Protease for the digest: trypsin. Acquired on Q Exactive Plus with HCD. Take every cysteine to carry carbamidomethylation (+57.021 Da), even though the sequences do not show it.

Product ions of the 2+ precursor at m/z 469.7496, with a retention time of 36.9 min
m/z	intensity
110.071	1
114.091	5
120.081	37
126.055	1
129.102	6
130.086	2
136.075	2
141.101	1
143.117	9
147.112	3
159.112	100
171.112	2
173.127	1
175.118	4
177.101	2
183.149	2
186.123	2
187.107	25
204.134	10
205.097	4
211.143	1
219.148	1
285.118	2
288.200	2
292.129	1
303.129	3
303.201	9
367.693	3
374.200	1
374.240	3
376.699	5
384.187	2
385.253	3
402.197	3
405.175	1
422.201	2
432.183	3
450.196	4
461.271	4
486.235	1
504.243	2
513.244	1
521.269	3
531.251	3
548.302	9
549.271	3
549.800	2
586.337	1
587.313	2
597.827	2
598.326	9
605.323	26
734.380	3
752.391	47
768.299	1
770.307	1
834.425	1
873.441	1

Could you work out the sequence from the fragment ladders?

From precursor m/z 469.7496 and charge 2+, the neutral mass comes to 937.485 Da.

Stepping through the y ions from the C-terminus, beginning from water plus a proton (19.018):
y1 147.112: +128.094 = K
y2 204.134: +57.022 = G
y3 303.201: +99.067 = V
y4 374.240: +71.039 = A
y5 461.271: +87.031 = S
y6 548.302: +87.031 = S
y7 605.323: +57.021 = G
y8 752.391: +147.068 = F
Spacing between the final y ion and MH+: 186.10 = possibly S + V (order not shown)

So far the sequence reads <186.10>FGSSAVGK, with masses in place of the unread parts.

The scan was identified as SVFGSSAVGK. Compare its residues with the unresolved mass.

Gap 186.10 -> SV (186.100)
Total: 937.487 Da calculated, 937.485 Da from the precursor.

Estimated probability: 99%
Fragment matches: 147.11 = y1, 204.13 = y2, 303.20 = y3, 374.24 = y4, 461.27 = y5, 548.30 = y6, 605.32 = y7, 752.39 = y8, 376.70 = y8²⁺, 187.11 = b2, 129.10 = y1-H2O, 130.09 = y1-NH3, 186.12 = y2-H2O, 587.31 = y7-H2O, 734.38 = y8-H2O, 367.69 = y8-H2O²⁺, 834.43 = y9-NH3, 159.11 = a2, 143.12 = internal AV-CO, 171.11 = internal AV, 177.10 = internal FG-CO, 205.10 = internal FG, 292.13 = internal FGS, 303.13 = internal GSSA, 120.08 = imm F